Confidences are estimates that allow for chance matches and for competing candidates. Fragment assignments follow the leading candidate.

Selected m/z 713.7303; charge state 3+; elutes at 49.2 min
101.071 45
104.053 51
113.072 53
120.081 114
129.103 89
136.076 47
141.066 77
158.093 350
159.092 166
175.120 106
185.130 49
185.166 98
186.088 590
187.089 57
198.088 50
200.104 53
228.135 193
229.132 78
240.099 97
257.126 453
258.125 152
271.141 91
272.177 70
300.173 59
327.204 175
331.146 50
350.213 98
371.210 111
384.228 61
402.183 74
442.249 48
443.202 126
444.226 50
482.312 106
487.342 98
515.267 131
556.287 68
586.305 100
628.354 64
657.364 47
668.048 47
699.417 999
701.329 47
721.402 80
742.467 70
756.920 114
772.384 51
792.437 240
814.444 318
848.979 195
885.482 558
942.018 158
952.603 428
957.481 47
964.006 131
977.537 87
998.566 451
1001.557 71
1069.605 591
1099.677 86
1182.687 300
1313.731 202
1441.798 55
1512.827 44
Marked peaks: {"y1 +R": 175.120, "y4 +LAK": 487.342, "y6 +PD": 699.417, "y6(2+)": 350.213, "y7 +D": 814.444, "y8 +A": 885.482, "y9 +L": 998.566, "y10 +A": 1069.605, "y11 +L": 1182.687, "y12 +M": 1313.731, "y12(2+)": 657.364, "y13 +Q": 1441.798, "y13(2+)": 721.402, "y14 +A": 1512.827, "y14(2+)": 756.920, "y15(2+) +A": 792.437, "y16(2+) +L": 848.979, "y17(2+) +W": 942.018, "y18(2+) +A": 977.537, "b2 +NA": 186.088, "b3 +A": 257.126, "b4 +W": 443.202, "b5 +L": 556.287, "b3-NH3": 240.099, "a2": 158.093, "a3": 229.132, "internal-LA": 185.130, "internal-AQ": 200.104, "internal-AW": 258.125, "internal-AAQ": 271.141, "internal-WL-CO": 272.177, "internal-WL": 300.173, "internal-AQM": 331.146, "internal-AWL": 371.210, "internal-LAAQ": 384.228, "internal-AAQM": 402.183, "internal-AAWL": 442.249, "internal-AQML": 444.226, "immonium Q": 101.071, "immonium M": 104.053, "immonium W": 159.092}
Sequence: NAAWLAAQMLALADPDLAKR - probable, 90%
Modified residues: none; Molecular formula: C95H155N27O27S; Calculated mass: 2138.1306 Da; Error: +17.9 ppm; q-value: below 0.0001; Order taken from the database: N1-A2, P15-D16, L17-K19
Likely also present: INVFPIFIPPLR/2 at m/z 713.44, with b2 228.135, b3 327.204, y4 482.312, y6 742.467, y8 952.603, y9 1099.677

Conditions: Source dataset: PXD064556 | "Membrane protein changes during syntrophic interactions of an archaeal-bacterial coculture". The study's record names Nitratidesulfovibrio vulgaris str. Hildenborough and Methanococcus maripaludis S2. Experimental condition: material: whole cells; medium: CCMA medium, anaerobic, 37 °C; time: stationary phase. The proteins had been digested by trypsin. These are HCD spectra acquired on Orbitrap Exploris 480.